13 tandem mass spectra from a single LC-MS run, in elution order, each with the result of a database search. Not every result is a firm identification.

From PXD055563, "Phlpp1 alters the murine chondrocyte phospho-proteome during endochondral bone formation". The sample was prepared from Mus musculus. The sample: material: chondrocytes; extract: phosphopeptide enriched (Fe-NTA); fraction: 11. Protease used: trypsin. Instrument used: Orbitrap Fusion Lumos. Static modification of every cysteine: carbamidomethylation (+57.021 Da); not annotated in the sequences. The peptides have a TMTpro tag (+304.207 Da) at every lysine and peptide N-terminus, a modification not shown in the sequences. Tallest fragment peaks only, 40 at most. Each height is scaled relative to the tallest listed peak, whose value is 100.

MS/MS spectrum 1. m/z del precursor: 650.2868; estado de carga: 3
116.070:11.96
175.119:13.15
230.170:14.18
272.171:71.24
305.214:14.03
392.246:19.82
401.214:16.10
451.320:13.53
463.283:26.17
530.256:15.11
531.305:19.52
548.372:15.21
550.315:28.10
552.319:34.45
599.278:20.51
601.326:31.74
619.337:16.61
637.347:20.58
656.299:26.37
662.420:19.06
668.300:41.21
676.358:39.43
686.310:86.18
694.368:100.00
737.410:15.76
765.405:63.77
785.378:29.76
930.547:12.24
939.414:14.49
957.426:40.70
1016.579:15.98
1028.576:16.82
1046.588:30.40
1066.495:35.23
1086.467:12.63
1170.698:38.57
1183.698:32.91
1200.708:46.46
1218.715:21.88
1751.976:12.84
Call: SASSGAEGDVSS[Phospho]EREP (0.90); alternatively SASSGAEGDVS[Phospho]SEREP (0.05)
The doubt is over which residue is modified.
Modifications: phosphorylation on S12
Peaks accounted for, assuming the first:
116.070:11.96 (y1)
175.119:13.15 (?)
230.170:14.18 (?)
272.171:71.24 (?)
305.214:14.03 (whole tag)
392.246:19.82 (b1)
401.214:16.10 (y3)
451.320:13.53 (?)
463.283:26.17 (b2)
530.256:15.11 (y4)
531.305:19.52 (?)
548.372:15.21 (?)
550.315:28.10 (b3)
552.319:34.45 (?)
599.278:20.51 (y5-H3PO4)
601.326:31.74 (?)
619.337:16.61 (b4-H2O)
637.347:20.58 (b4)
656.299:26.37 (?)
662.420:19.06 (?)
668.300:41.21 (?)
676.358:39.43 (b5-H2O)
686.310:86.18 (y6-H3PO4)
694.368:100.00 (b5)
737.410:15.76 (a6)
765.405:63.77 (b6)
785.378:29.76 (y7-H3PO4)
930.547:12.24 (?)
939.414:14.49 (?)
957.426:40.70 (y9-H3PO4)
1016.579:15.98 (?)
1028.576:16.82 (?)
1046.588:30.40 (?)
1066.495:35.23 (b9)
1086.467:12.63 (y10-H3PO4)
1170.698:38.57 (?)
1183.698:32.91 (?)
1200.708:46.46 (?)
1218.715:21.88 (?)
1751.976:12.84 (?)

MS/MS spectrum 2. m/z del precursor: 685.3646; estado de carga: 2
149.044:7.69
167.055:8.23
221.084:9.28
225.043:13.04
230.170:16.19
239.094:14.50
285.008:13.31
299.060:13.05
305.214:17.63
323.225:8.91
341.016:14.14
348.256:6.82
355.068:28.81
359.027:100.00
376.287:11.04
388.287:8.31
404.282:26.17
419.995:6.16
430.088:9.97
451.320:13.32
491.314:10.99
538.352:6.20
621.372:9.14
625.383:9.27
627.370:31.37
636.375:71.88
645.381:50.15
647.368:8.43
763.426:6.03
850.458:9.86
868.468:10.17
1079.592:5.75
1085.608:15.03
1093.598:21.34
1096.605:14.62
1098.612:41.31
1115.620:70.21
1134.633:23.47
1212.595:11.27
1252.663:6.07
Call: VSSS[Phospho]SSK (0.50); alternatively VSS[Phospho]SSSK (0.45)
The doubt is over which residue is modified.
Peaks accounted for, assuming the first:
149.044:7.69 (?)
167.055:8.23 (?)
221.084:9.28 (?)
225.043:13.04 (?)
230.170:16.19 (?)
239.094:14.50 (?)
285.008:13.31 (?)
299.060:13.05 (?)
305.214:17.63 (whole tag)
323.225:8.91 (?)
341.016:14.14 (?)
348.256:6.82 (?)
355.068:28.81 (?)
359.027:100.00 (?)
376.287:11.04 (a1)
388.287:8.31 (?)
404.282:26.17 (b1)
419.995:6.16 (?)
430.088:9.97 (?)
451.320:13.32 (y1)
491.314:10.99 (b2)
538.352:6.20 (y2)
621.372:9.14 (?)
625.383:9.27 (y3)
627.370:31.37 (?)
636.375:71.88 (precursor-H3PO4^2)
645.381:50.15 (?)
647.368:8.43 (b4-H3PO4)
763.426:6.03 (?)
850.458:9.86 (?)
868.468:10.17 (y6-H3PO4)
1079.592:5.75 (?)
1085.608:15.03 (?)
1093.598:21.34 (?)
1096.605:14.62 (?)
1098.612:41.31 (?)
1115.620:70.21 (?)
1134.633:23.47 (?)
1212.595:11.27 (?)
1252.663:6.07 (?)

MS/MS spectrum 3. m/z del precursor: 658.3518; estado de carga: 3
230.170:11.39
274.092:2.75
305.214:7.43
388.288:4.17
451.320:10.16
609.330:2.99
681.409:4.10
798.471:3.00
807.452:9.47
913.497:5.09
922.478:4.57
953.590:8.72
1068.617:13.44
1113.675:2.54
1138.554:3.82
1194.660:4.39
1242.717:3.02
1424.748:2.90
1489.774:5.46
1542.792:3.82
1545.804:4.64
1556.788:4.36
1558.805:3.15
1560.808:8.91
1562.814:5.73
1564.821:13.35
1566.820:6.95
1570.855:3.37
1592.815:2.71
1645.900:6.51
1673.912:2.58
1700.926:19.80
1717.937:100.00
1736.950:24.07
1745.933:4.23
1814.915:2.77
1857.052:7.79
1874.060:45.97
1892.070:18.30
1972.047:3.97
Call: KTDDGS[Phospho]TEK (0.99)
Modifications: phosphorylation on S6
Peaks accounted for:
230.170:11.39 (?)
274.092:2.75 (?)
305.214:7.43 (whole tag)
388.288:4.17 (?)
451.320:10.16 (y1)
609.330:2.99 (?)
681.409:4.10 (y3)
798.471:3.00 (?)
807.452:9.47 (y5-H3PO4)
913.497:5.09 (?)
922.478:4.57 (y6-H3PO4)
953.590:8.72 (b3)
1068.617:13.44 (b4)
1113.675:2.54 (?)
1138.554:3.82 (y8-H3PO4)
1194.660:4.39 (b6-H3PO4)
1242.717:3.02 (?)
1424.748:2.90 (b8-H3PO4)
1489.774:5.46 (?)
1542.792:3.82 (?)
1545.804:4.64 (?)
1556.788:4.36 (?)
1558.805:3.15 (?)
1560.808:8.91 (?)
1562.814:5.73 (?)
1564.821:13.35 (?)
1566.820:6.95 (?)
1570.855:3.37 (?)
1592.815:2.71 (?)
1645.900:6.51 (?)
1673.912:2.58 (?)
1700.926:19.80 (?)
1717.937:100.00 (?)
1736.950:24.07 (?)
1745.933:4.23 (?)
1814.915:2.77 (?)
1857.052:7.79 (?)
1874.060:45.97 (?)
1892.070:18.30 (?)
1972.047:3.97 (?)

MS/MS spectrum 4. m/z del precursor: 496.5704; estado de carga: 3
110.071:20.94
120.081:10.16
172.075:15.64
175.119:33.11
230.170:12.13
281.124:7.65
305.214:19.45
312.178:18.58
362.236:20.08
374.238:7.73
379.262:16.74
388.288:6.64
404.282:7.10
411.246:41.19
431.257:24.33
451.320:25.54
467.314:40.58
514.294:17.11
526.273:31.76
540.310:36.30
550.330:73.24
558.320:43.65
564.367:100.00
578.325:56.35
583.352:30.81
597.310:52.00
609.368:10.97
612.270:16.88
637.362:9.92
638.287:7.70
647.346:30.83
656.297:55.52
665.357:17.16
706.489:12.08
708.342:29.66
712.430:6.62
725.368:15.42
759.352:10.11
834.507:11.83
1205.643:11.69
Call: GS[Phospho]FSQADVHR (0.95)
Modifications: phosphorylation on S2
Peaks accounted for:
110.071:20.94 (H immonium)
120.081:10.16 (F immonium)
172.075:15.64 (?)
175.119:33.11 (y1)
230.170:12.13 (?)
281.124:7.65 (?)
305.214:19.45 (whole tag)
312.178:18.58 (y2)
362.236:20.08 (b1)
374.238:7.73 (?)
379.262:16.74 (?)
388.288:6.64 (?)
404.282:7.10 (?)
411.246:41.19 (y3)
431.257:24.33 (b2-H3PO4)
451.320:25.54 (?)
467.314:40.58 (?)
514.294:17.11 (?)
526.273:31.76 (y4)
540.310:36.30 (?)
550.330:73.24 (?)
558.320:43.65 (?)
564.367:100.00 (?)
578.325:56.35 (b3-H3PO4)
583.352:30.81 (?)
597.310:52.00 (y5)
609.368:10.97 (?)
612.270:16.88 (?)
637.362:9.92 (?)
638.287:7.70 (?)
647.346:30.83 (?)
656.297:55.52 (?)
665.357:17.16 (b4-H3PO4)
706.489:12.08 (?)
708.342:29.66 (y6-NH3)
712.430:6.62 (?)
725.368:15.42 (y6)
759.352:10.11 (?)
834.507:11.83 (?)
1205.643:11.69 (?)

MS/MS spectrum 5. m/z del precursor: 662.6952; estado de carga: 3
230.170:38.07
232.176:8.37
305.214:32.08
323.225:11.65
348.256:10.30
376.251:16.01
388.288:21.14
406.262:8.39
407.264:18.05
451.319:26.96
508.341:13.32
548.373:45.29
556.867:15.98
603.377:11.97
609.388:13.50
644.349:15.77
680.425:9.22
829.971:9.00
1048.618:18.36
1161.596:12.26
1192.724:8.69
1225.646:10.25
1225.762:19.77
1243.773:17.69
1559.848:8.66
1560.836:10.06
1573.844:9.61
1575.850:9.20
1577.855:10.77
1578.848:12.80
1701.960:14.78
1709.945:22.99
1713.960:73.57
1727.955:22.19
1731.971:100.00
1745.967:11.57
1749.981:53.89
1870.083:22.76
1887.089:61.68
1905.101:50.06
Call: ASS[Phospho]EDKATGK (0.50); alternatively AS[Phospho]SEDKATGK (0.40)
The doubt is over which residue is modified.
Peaks accounted for, assuming the first:
230.170:38.07 (?)
232.176:8.37 (?)
305.214:32.08 (whole tag)
323.225:11.65 (?)
348.256:10.30 (a1)
376.251:16.01 (b1)
388.288:21.14 (?)
406.262:8.39 (?)
407.264:18.05 (?)
451.319:26.96 (y1)
508.341:13.32 (y2)
548.373:45.29 (?)
556.867:15.98 (y5^2)
603.377:11.97 (?)
609.388:13.50 (y3)
644.349:15.77 (?)
680.425:9.22 (y4)
829.971:9.00 (?)
1048.618:18.36 (?)
1161.596:12.26 (?)
1192.724:8.69 (?)
1225.646:10.25 (?)
1225.762:19.77 (?)
1243.773:17.69 (?)
1559.848:8.66 (?)
1560.836:10.06 (?)
1573.844:9.61 (?)
1575.850:9.20 (?)
1577.855:10.77 (?)
1578.848:12.80 (?)
1701.960:14.78 (?)
1709.945:22.99 (?)
1713.960:73.57 (?)
1727.955:22.19 (?)
1731.971:100.00 (?)
1745.967:11.57 (?)
1749.981:53.89 (?)
1870.083:22.76 (?)
1887.089:61.68 (?)
1905.101:50.06 (?)

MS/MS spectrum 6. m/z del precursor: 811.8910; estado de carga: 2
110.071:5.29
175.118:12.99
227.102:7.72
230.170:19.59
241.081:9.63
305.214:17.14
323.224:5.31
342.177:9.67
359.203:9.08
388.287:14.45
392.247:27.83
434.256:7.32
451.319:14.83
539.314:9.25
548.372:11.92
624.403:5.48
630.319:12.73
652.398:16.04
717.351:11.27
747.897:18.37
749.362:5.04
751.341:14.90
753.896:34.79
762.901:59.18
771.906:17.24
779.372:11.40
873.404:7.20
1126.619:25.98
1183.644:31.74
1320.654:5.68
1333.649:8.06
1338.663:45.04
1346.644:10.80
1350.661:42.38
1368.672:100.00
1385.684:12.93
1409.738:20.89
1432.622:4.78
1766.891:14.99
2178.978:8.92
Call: SFISS[Phospho]SPSSPSR (0.45); alternatively SFIS[Phospho]SSPSSPSR (0.45); alternatively SFISSS[Phospho]PSSPSR (0.05)
The doubt is over which residue is modified.
Peaks accounted for, assuming the first:
110.071:5.29 (?)
175.118:12.99 (y1)
227.102:7.72 (?)
230.170:19.59 (?)
241.081:9.63 (?)
305.214:17.14 (whole tag)
323.224:5.31 (?)
342.177:9.67 (y3-NH3)
359.203:9.08 (y3)
388.287:14.45 (?)
392.247:27.83 (b1)
434.256:7.32 (?)
451.319:14.83 (?)
539.314:9.25 (b2)
548.372:11.92 (?)
624.403:5.48 (a3)
630.319:12.73 (y6)
652.398:16.04 (b3)
717.351:11.27 (y7)
747.897:18.37 (?)
749.362:5.04 (?)
751.341:14.90 (?)
753.896:34.79 (?)
762.901:59.18 (precursor-H3PO4^2)
771.906:17.24 (?)
779.372:11.40 (?)
873.404:7.20 (y9-H3PO4)
1126.619:25.98 (?)
1183.644:31.74 (?)
1320.654:5.68 (?)
1333.649:8.06 (?)
1338.663:45.04 (?)
1346.644:10.80 (?)
1350.661:42.38 (?)
1368.672:100.00 (?)
1385.684:12.93 (?)
1409.738:20.89 (?)
1432.622:4.78 (?)
1766.891:14.99 (?)
2178.978:8.92 (?)

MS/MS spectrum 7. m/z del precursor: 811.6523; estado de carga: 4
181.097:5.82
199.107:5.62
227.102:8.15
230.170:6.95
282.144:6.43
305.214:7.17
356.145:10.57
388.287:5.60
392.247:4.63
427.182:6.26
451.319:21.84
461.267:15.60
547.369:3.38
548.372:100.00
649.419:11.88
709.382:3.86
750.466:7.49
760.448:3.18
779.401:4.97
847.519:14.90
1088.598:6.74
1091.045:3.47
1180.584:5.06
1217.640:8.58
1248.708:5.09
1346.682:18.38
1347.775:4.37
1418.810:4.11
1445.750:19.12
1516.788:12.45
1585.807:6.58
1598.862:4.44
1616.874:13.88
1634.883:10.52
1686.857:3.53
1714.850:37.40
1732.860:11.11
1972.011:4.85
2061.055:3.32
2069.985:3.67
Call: SS[Phospho]PKEEVASEPEEAAS[Phospho]PTTPK (0.90); alternatively SS[Phospho]PKEEVAS[Phospho]EPEEAASPTTPK (0.10)
The doubt is over which residue is modified.
Modifications: phosphorylation on S2 and phosphorylation on S16
Peaks accounted for, assuming the first:
181.097:5.82 (internal PT-H2O)
199.107:5.62 (internal PT)
227.102:8.15 (internal EP)
230.170:6.95 (?)
282.144:6.43 (?)
305.214:7.17 (whole tag)
356.145:10.57 (internal EPE)
388.287:5.60 (?)
392.247:4.63 (b1)
427.182:6.26 (internal PEEA)
451.319:21.84 (y1)
461.267:15.60 (b2-H3PO4)
547.369:3.38 (?)
548.372:100.00 (y2)
649.419:11.88 (y3)
709.382:3.86 (?)
750.466:7.49 (y4)
760.448:3.18 (?)
779.401:4.97 (?)
847.519:14.90 (y5)
1088.598:6.74 (b4)
1091.045:3.47 (?)
1180.584:5.06 (?)
1217.640:8.58 (b5)
1248.708:5.09 (b6-H3PO4)
1346.682:18.38 (b6)
1347.775:4.37 (b7-H3PO4)
1418.810:4.11 (b8-H3PO4)
1445.750:19.12 (b7)
1516.788:12.45 (b8)
1585.807:6.58 (b9-H2O)
1598.862:4.44 (?)
1616.874:13.88 (?)
1634.883:10.52 (b10-H3PO4)
1686.857:3.53 (?)
1714.850:37.40 (b10-H2O)
1732.860:11.11 (b10)
1972.011:4.85 (?)
2061.055:3.32 (b14-H3PO4)
2069.985:3.67 (b13-H2O)

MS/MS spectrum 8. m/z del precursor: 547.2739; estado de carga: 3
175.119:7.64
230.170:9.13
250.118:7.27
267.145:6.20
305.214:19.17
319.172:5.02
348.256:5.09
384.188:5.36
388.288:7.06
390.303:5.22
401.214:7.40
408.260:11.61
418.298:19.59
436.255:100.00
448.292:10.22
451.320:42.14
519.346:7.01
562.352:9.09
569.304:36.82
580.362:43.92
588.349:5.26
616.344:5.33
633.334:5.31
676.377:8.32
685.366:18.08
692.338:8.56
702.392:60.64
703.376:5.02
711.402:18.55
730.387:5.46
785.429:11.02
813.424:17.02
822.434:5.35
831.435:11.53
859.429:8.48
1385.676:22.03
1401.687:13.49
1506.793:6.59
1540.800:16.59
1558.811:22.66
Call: MPT[Phospho]SQMEK (0.50); alternatively MPTS[Phospho]QMEK (0.45)
The doubt is over which residue is modified.
Peaks accounted for, assuming the first:
175.119:7.64 (?)
230.170:9.13 (?)
250.118:7.27 (?)
267.145:6.20 (?)
305.214:19.17 (whole tag)
319.172:5.02 (?)
348.256:5.09 (?)
384.188:5.36 (?)
388.288:7.06 (?)
390.303:5.22 (?)
401.214:7.40 (?)
408.260:11.61 (a1)
418.298:19.59 (?)
436.255:100.00 (b1)
448.292:10.22 (?)
451.320:42.14 (y1)
519.346:7.01 (?)
562.352:9.09 (y2-H2O)
569.304:36.82 (?)
580.362:43.92 (y2)
588.349:5.26 (?)
616.344:5.33 (b3-H3PO4)
633.334:5.31 (?)
676.377:8.32 (?)
685.366:18.08 (?)
692.338:8.56 (?)
702.392:60.64 (?)
703.376:5.02 (b4-H3PO4)
711.402:18.55 (y3)
730.387:5.46 (?)
785.429:11.02 (?)
813.424:17.02 (?)
822.434:5.35 (y4-NH3)
831.435:11.53 (b5-H3PO4)
859.429:8.48 (?)
1385.676:22.03 (?)
1401.687:13.49 (?)
1506.793:6.59 (?)
1540.800:16.59 (?)
1558.811:22.66 (?)

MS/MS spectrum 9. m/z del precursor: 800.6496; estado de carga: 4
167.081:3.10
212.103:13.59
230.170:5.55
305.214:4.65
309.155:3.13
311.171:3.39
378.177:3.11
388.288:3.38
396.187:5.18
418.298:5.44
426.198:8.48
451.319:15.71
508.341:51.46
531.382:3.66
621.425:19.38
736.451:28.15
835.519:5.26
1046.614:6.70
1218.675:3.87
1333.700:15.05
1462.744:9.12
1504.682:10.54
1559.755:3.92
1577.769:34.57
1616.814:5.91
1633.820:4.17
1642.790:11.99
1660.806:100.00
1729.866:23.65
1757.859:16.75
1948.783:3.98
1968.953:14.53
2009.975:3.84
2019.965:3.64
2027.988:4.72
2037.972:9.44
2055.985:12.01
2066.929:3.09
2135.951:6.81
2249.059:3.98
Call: LLNSTNRDDEDT[Phospho]PPNSPNVDLGK (0.85); alternatively LLNSTNRDDEDTPPNS[Phospho]PNVDLGK (0.15)
The doubt is over which residue is modified.
Modifications: phosphorylation on T12
Peaks accounted for, assuming the first:
167.081:3.10 (?)
212.103:13.59 (internal PN)
230.170:5.55 (?)
305.214:4.65 (whole tag)
309.155:3.13 (internal PPN)
311.171:3.39 (internal PNV)
378.177:3.11 (?)
388.288:3.38 (?)
396.187:5.18 (internal PPNS)
418.298:5.44 (b1)
426.198:8.48 (internal PNVD)
451.319:15.71 (y1)
508.341:51.46 (y2)
531.382:3.66 (b2)
621.425:19.38 (y3)
736.451:28.15 (y4)
835.519:5.26 (y5)
1046.614:6.70 (y7)
1218.675:3.87 (b8)
1333.700:15.05 (b9)
1462.744:9.12 (b10)
1504.682:10.54 (?)
1559.755:3.92 (b11-H2O)
1577.769:34.57 (b11)
1616.814:5.91 (?)
1633.820:4.17 (?)
1642.790:11.99 (?)
1660.806:100.00 (b12-H3PO4)
1729.866:23.65 (?)
1757.859:16.75 (b13-H3PO4)
1948.783:3.98 (?)
1968.953:14.53 (b15-H3PO4)
2009.975:3.84 (?)
2019.965:3.64 (?)
2027.988:4.72 (?)
2037.972:9.44 (?)
2055.985:12.01 (b16-H3PO4)
2066.929:3.09 (b15)
2135.951:6.81 (b16-H2O)
2249.059:3.98 (?)

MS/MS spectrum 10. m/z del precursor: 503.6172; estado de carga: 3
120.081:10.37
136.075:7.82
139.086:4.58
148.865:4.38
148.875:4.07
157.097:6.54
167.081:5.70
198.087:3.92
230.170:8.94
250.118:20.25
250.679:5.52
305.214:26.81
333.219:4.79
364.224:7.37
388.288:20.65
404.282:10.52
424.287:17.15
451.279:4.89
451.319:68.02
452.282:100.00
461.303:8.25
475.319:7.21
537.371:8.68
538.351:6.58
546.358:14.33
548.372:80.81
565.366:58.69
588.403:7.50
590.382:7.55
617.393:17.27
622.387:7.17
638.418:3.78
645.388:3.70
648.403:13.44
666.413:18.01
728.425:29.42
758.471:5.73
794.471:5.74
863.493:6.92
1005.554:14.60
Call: FLTQS[Phospho]PK (0.99)
Modifications: phosphorylation on S5
Peaks accounted for:
120.081:10.37 (F immonium)
136.075:7.82 (?)
139.086:4.58 (?)
148.865:4.38 (?)
148.875:4.07 (?)
157.097:6.54 (?)
167.081:5.70 (?)
198.087:3.92 (?)
230.170:8.94 (?)
250.118:20.25 (?)
250.679:5.52 (?)
305.214:26.81 (whole tag)
333.219:4.79 (?)
364.224:7.37 (?)
388.288:20.65 (?)
404.282:10.52 (?)
424.287:17.15 (a1)
451.279:4.89 (?)
451.319:68.02 (y1)
452.282:100.00 (b1)
461.303:8.25 (?)
475.319:7.21 (?)
537.371:8.68 (a2)
538.351:6.58 (?)
546.358:14.33 (?)
548.372:80.81 (y2)
565.366:58.69 (b2)
588.403:7.50 (?)
590.382:7.55 (?)
617.393:17.27 (y3-H3PO4)
622.387:7.17 (?)
638.418:3.78 (a3)
645.388:3.70 (?)
648.403:13.44 (b3-H2O)
666.413:18.01 (b3)
728.425:29.42 (?)
758.471:5.73 (?)
794.471:5.74 (b4)
863.493:6.92 (b5-H3PO4)
1005.554:14.60 (?)

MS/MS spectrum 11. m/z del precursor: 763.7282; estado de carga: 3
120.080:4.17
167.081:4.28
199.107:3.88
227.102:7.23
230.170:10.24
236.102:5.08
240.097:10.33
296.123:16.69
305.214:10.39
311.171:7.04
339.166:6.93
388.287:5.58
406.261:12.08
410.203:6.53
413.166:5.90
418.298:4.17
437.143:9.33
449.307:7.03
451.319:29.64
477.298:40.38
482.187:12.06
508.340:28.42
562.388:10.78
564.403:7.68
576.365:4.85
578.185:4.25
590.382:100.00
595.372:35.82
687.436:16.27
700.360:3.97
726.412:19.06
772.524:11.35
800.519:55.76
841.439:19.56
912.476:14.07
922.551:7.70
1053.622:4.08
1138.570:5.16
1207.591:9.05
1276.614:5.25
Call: TAIPLPSS[Phospho]PEADMSGK (0.85); alternatively TAIPLPS[Phospho]SPEADMSGK (0.10)
The doubt is over which residue is modified.
Modifications: phosphorylation on S8
Peaks accounted for, assuming the first:
120.080:4.17 (?)
167.081:4.28 (?)
199.107:3.88 (internal PE-CO)
227.102:7.23 (internal PE)
230.170:10.24 (?)
236.102:5.08 (?)
240.097:10.33 (?)
296.123:16.69 (?)
305.214:10.39 (whole tag)
311.171:7.04 (?)
339.166:6.93 (?)
388.287:5.58 (?)
406.261:12.08 (b1)
410.203:6.53 (?)
413.166:5.90 (internal PEAD)
418.298:4.17 (?)
437.143:9.33 (?)
449.307:7.03 (a2)
451.319:29.64 (y1)
477.298:40.38 (b2)
482.187:12.06 (?)
508.340:28.42 (y2)
562.388:10.78 (a3)
564.403:7.68 (?)
576.365:4.85 (?)
578.185:4.25 (internal PSS[Phospho]PE)
590.382:100.00 (b3)
595.372:35.82 (y3)
687.436:16.27 (b4)
700.360:3.97 (?)
726.412:19.06 (y4)
772.524:11.35 (a5)
800.519:55.76 (b5)
841.439:19.56 (y5)
912.476:14.07 (y6)
922.551:7.70 (?)
1053.622:4.08 (b8-H3PO4)
1138.570:5.16 (y8)
1207.591:9.05 (y9-H3PO4)
1276.614:5.25 (?)

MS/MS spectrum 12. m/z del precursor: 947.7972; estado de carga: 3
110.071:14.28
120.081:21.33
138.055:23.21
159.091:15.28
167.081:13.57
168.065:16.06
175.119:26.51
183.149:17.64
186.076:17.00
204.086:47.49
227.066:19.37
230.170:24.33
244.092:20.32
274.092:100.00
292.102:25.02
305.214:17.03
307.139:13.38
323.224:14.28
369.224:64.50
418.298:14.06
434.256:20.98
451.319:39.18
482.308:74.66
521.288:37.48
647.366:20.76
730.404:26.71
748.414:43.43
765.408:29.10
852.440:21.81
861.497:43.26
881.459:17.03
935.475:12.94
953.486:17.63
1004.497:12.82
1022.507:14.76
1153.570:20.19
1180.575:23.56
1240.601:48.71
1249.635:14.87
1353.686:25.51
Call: ESPFSTSAS[Phospho]PLLSGSQHFDIPPR (0.90); alternatively ESPFSTS[Phospho]ASPLLSGSQHFDIPPR (0.10)
The doubt is over which residue is modified.
Modifications: phosphorylation on S9
Peaks accounted for, assuming the first:
110.071:14.28 (H immonium)
120.081:21.33 (F immonium)
138.055:23.21 (?)
159.091:15.28 (?)
167.081:13.57 (?)
168.065:16.06 (?)
175.119:26.51 (y1)
183.149:17.64 (?)
186.076:17.00 (?)
204.086:47.49 (?)
227.066:19.37 (?)
230.170:24.33 (?)
244.092:20.32 (?)
274.092:100.00 (?)
292.102:25.02 (?)
305.214:17.03 (whole tag)
307.139:13.38 (?)
323.224:14.28 (?)
369.224:64.50 (y3)
418.298:14.06 (?)
434.256:20.98 (b1)
451.319:39.18 (?)
482.308:74.66 (y4)
521.288:37.48 (b2)
647.366:20.76 (?)
730.404:26.71 (?)
748.414:43.43 (?)
765.408:29.10 (b4)
852.440:21.81 (b5)
861.497:43.26 (?)
881.459:17.03 (y7)
935.475:12.94 (b6-H2O)
953.486:17.63 (b6)
1004.497:12.82 (?)
1022.507:14.76 (b7-H2O)
1153.570:20.19 (y10)
1180.575:23.56 (b9-H3PO4)
1240.601:48.71 (y11)
1249.635:14.87 (?)
1353.686:25.51 (y12)

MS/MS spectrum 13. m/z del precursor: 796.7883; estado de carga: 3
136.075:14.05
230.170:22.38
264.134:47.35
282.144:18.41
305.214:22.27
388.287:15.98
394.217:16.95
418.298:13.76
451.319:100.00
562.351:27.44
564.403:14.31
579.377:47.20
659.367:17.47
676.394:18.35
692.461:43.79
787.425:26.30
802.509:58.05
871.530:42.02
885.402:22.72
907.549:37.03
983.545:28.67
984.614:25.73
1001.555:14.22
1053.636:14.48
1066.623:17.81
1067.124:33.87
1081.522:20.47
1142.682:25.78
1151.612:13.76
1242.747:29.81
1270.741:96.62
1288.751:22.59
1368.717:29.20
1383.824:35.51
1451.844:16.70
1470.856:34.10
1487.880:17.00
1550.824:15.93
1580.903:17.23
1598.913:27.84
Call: IRIDS[Phospho]LSAQLSQLQK (0.50); alternatively IRIDSLS[Phospho]AQLSQLQK (0.50)
The doubt is over which residue is modified.
Peaks accounted for, assuming the first:
136.075:14.05 (?)
230.170:22.38 (?)
264.134:47.35 (?)
282.144:18.41 (?)
305.214:22.27 (whole tag)
388.287:15.98 (?)
394.217:16.95 (?)
418.298:13.76 (b1)
451.319:100.00 (y1)
562.351:27.44 (y2-NH3)
564.403:14.31 (?)
579.377:47.20 (y2)
659.367:17.47 (?)
676.394:18.35 (?)
692.461:43.79 (y3)
787.425:26.30 (?)
802.509:58.05 (b4)
871.530:42.02 (b5-H3PO4)
885.402:22.72 (?)
907.549:37.03 (y5)
983.545:28.67 (?)
984.614:25.73 (b6-H3PO4)
1001.555:14.22 (?)
1053.636:14.48 (?)
1066.623:17.81 (?)
1067.124:33.87 (?)
1081.522:20.47 (?)
1142.682:25.78 (b8-H3PO4)
1151.612:13.76 (b7-H2O)
1242.747:29.81 (?)
1270.741:96.62 (b9-H3PO4)
1288.751:22.59 (y9-H2O)
1368.717:29.20 (b9)
1383.824:35.51 (b10-H3PO4)
1451.844:16.70 (?)
1470.856:34.10 (b11-H3PO4)
1487.880:17.00 (?)
1550.824:15.93 (b11-H2O)
1580.903:17.23 (?)
1598.913:27.84 (b12-H3PO4)